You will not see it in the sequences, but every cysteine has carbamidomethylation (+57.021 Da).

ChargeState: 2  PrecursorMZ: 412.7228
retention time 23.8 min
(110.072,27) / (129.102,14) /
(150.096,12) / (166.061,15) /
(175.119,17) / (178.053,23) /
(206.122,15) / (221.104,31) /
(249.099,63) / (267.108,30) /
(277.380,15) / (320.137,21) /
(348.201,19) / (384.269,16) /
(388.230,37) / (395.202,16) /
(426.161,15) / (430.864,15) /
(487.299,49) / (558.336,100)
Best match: EHAVAAAR
Estimated confidence: 99%
Modified residues: none | Formula: C34H57N13O11 | Monoisotopic mass: 823.4300 Da | Precursor error: +1.2 ppm | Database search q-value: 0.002 | Stretches of unproven order: none
Annotated peaks: 110.072 (imm(H)); 175.119 (y1); 249.099 (b2-H2O); 267.108 (b2); 320.137 (b3-H2O); 348.201 (y7++); 388.230 (y4); 487.299 (y5); 558.336 (y6)

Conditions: The protease here was trypsin. Fragmentation: HCD; instrument: Q Exactive.